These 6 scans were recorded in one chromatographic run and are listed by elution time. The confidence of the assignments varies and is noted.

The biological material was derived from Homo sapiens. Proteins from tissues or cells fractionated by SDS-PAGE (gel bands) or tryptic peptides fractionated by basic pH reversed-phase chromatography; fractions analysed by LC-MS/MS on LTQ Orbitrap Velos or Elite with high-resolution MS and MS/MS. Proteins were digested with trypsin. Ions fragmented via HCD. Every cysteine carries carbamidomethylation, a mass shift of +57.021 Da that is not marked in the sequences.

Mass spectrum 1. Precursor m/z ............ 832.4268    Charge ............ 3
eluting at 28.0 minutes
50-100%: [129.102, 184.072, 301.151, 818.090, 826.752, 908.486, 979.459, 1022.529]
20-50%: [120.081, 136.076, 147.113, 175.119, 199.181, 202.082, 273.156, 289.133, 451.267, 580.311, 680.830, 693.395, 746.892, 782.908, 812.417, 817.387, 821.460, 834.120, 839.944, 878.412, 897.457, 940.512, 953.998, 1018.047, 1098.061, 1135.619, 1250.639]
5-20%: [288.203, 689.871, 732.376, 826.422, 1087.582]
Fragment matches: b_2-H2O (184.07), precursor-NH3³⁺ (826.75), y_8 (1022.53), y_7 (908.49), b_3 (301.15), y_18²⁺ (1098.06), y_10 (1250.64), y_16²⁺ (954.00), b_12²⁺ (680.83), y_1 (175.12), int CK (289.13), y_5 (693.40), y_9 (1135.62), y_15²⁺ (897.46), b_2 (202.08), imm Y (136.08), y_17²⁺ (1018.05), y_3 (451.27), y_14²⁺ (839.94), y_12²⁺ (746.89), y_4 (580.31), a_3 (273.16), b_7 (817.39), y_6 (821.46), precursor-H2O³⁺ (826.42), y_18³⁺ (732.38), y_11²⁺ (689.87), y_2 (288.20)
Top candidate: [+43.0058]-SAVCKLDSVNKDLNSQLEYLR - confident
Likely co-fragmented peptide: LLEDRIAEFTTNLTEEEEKSK (3+), giving y_1 (147.11), y_7 (878.41), b_8 (940.51), y_8 (979.46), b_9 (1087.58)

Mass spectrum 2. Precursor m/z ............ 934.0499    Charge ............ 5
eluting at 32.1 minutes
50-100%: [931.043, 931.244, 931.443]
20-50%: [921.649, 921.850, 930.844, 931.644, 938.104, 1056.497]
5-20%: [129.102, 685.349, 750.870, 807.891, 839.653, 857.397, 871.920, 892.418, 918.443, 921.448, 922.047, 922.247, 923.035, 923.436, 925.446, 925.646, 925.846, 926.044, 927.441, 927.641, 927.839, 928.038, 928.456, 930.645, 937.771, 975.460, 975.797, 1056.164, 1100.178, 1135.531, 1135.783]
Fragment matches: precursor-NH3⁵⁺ 13C3 (931.24), precursor-NH3⁵⁺ 13C2 (931.04), precursor-NH3⁵⁺ 13C (930.84), y_25³⁺ 13C (1056.50), y_22³⁺ 13C (938.10), y_23³⁺ 13C (975.80), b_11²⁺ (685.35), b_12²⁺ (750.87), precursor-NH3⁵⁺ (930.65), b_14²⁺ (871.92), y_25³⁺ (1056.16), y_22³⁺ (937.77), b_15²⁺ (928.46), y_23³⁺ (975.46), b_13²⁺ (807.89)
Top candidate: KCLRPEELTNQMNQIEISM[+15.9949]QHEQLEESFQELVEDYRR - possible

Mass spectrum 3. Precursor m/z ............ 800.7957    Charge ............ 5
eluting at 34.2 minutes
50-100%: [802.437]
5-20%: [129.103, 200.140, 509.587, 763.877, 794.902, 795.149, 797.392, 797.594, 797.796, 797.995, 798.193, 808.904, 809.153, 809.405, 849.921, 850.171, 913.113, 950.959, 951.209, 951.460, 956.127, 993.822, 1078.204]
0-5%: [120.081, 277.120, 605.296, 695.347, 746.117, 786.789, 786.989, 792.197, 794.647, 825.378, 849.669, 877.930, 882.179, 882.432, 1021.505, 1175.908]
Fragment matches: b_2 (200.14), y_13²⁺ (763.88), precursor-NH3⁵⁺ 13C2 (797.80), y_24³⁺ (956.13), precursor-NH3⁵⁺ 13C3 (798.00), precursor-NH3⁵⁺ 13C (797.59), y_25³⁺ (993.82), y_13³⁺ (509.59), precursor-NH3⁵⁺ (797.39), y_28³⁺ (1078.20), y_23³⁺ (913.11), y_12²⁺ (695.35), imm F (120.08), b_9 (1021.51), b_5 (605.30), b_7 (825.38)
Top candidate: AKFEEYGPVIECDIVKDYAFVHMERAEDAVEAIR - probable

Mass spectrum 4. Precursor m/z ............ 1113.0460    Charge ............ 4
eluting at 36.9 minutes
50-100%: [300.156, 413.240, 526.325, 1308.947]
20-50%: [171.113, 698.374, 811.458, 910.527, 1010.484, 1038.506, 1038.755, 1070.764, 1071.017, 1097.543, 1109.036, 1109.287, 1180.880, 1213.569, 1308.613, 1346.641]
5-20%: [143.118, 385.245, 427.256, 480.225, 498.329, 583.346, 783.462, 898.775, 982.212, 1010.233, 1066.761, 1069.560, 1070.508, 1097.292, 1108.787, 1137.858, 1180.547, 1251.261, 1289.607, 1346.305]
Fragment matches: y_33³⁺ 13C (1308.95), b_4 (413.24), b_5 (526.33), b_3 (300.16), y_29³⁺ 13C (1180.88), b_8 (811.46), y_36⁴⁺ 13C2 (1071.02), b_7 (698.37), y_33³⁺ (1308.61), y_30³⁺ (1213.57), y_36⁴⁺ 13C (1070.76), precursor-NH3⁴⁺ 13C2 (1109.29), precursor-NH3⁴⁺ 13C (1109.04), b_2 (171.11), y_34³⁺ 13C (1346.64), b_9 (910.53), a_2 (143.12), precursor-NH3⁴⁺ (1108.79), y_29³⁺ (1180.55), a_5 (498.33), y_28³⁺ (1137.86), b_6 (583.35), y_31³⁺ (1251.26), y_4 (480.23), a_4 (385.25), y_32³⁺ (1289.61), a_8 (783.46), y_34³⁺ (1346.31), y_36⁴⁺ (1070.51)
Top candidate: AVELLGDIVQNCSLEDSQIEKERDVILREMQENDASM[+15.9949]R - probable / AVELLGDIVQNCSLEDSQIEKERDVILREM[+15.9949]QENDASMR - unlikely
Positional isomers that this scan does not fully resolve.

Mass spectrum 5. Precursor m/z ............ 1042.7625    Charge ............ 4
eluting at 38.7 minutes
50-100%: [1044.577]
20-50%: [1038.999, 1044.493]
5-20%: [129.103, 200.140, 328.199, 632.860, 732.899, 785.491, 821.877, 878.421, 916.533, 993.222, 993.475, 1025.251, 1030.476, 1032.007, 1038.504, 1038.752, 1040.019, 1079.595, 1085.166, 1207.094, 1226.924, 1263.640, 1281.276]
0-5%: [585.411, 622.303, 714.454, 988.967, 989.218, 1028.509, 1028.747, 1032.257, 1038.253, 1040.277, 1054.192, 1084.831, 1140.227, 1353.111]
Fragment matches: precursor-NH3⁴⁺ 13C2 (1039.00), precursor-NH3⁴⁺ 13C (1038.75), y_9 (1079.60), precursor-NH3⁴⁺ (1038.50), b_2 (200.14), y_8 (916.53), b_13²⁺ (821.88), b_27³⁺ 13C (1085.17), y_7 (785.49), b_14²⁺ (878.42), b_26³⁺ (1030.48), y_13²⁺ (732.90), b_3 (328.20), y_11²⁺ (632.86), y_21²⁺ (1207.09), y_22²⁺ (1263.64), precursor-H2O⁴⁺ (1038.25), b_5 (622.30), y_6 (714.45), y_5 (585.41), b_27³⁺ (1084.83)
Top candidate: AKQYMEEENYDKIISECSKEIDAEGKYMAEALLLR - probable

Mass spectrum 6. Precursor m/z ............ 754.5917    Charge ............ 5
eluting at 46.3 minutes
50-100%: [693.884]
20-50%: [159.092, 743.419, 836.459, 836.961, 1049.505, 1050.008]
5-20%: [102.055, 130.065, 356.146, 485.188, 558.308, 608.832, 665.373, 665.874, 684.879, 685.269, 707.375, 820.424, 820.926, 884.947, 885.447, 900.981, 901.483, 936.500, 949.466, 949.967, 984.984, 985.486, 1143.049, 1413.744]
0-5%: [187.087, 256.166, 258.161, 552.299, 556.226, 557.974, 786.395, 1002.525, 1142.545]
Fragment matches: y_12²⁺ (693.88), imm W (159.09), y_13²⁺ (743.42), b_18²⁺ 13C (1050.01), y_14²⁺ 13C (836.96), y_14²⁺ (836.46), b_18²⁺ (1049.51), y_15²⁺ 13C (901.48), b_16²⁺ 13C (949.97), y_10²⁺ (608.83), b_16²⁺ (949.47), y_15²⁺ (900.98), b_12²⁺ (707.38), b_23³⁺ (885.45), y_9²⁺ (558.31), b_17²⁺ 13C (985.49), imm E (102.06), b_19²⁺ 13C (1143.05), y_11²⁺ 13C (665.87), int PEEEAE (685.27), y_16²⁺ (936.50), y_11²⁺ (665.37), b_14²⁺ 13C (820.93), b_15²⁺ (884.95), int PEEE (485.19), b_17²⁺ (984.98), int PEE (356.15), y_12-H2O²⁺ (684.88), b_14²⁺ (820.42), b_12 (1413.74), b_3 (256.17), b_19²⁺ (1142.55), int PEEEA (556.23), y_8 (1002.53), y_14³⁺ (557.97)
Top candidate: AAIYDKYKEFAIPEEEAEWVGLTLEEAIEKQR - probable